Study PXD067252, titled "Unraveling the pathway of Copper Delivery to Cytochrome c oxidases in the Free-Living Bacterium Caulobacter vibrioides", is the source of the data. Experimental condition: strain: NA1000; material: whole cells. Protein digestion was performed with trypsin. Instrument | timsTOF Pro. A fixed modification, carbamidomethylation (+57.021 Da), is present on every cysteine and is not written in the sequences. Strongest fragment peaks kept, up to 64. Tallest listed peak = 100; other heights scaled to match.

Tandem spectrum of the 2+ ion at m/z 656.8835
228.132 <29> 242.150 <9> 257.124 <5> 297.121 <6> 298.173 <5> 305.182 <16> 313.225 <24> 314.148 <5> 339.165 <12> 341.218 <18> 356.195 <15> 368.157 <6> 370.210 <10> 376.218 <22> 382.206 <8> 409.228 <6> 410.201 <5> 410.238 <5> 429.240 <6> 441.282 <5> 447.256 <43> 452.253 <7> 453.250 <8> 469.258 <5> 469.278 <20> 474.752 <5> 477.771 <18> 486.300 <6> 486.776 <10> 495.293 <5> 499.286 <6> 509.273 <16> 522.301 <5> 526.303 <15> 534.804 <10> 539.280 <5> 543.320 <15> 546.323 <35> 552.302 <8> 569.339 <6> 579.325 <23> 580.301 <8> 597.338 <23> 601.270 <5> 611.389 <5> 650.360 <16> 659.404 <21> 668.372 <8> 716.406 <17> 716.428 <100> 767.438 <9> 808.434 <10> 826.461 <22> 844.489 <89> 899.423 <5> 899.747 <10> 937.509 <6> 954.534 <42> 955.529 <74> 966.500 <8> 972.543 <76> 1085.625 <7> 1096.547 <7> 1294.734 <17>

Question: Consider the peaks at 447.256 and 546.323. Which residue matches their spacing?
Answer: It works out to 99.067, which fits valine (V) (residue mass 99.068).

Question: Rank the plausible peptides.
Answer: AGVIQQGLVAASAK
Estimated confidence: 99%

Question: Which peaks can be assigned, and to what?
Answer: b3 = 228.132; int(IQ) = 242.150; int(QQ) = 257.124; y3 = 305.182; a4 = 313.225; int(QQG) = 314.148; b4 = 341.218; int(IQQ) = 370.210; y4 = 376.218; y5-H2O = 429.240; a5 = 441.282; y5 = 447.256; b5-NH3 = 452.253; b5 = 469.278; y10-H2O(2+) = 477.771; y10(2+) = 486.776; y11-NH3(2+) = 534.804; y11(2+) = 543.320; y6 = 546.323; a6 = 569.339; b6-H2O = 579.325; b6-NH3 = 580.301; b6 = 597.338; y7 = 659.404; y8 = 716.428; b8 = 767.438; y9 = 844.489; y10-H2O = 954.534; y10-NH3 = 955.529; y10 = 972.543; y11 = 1085.625
Probable second peptide in the scan: FAEGTSAAGVFTR, 2+, precursor 657.33. Ions: y4 = 522.301; y6 = 650.360; y8 = 808.434; y10 = 966.500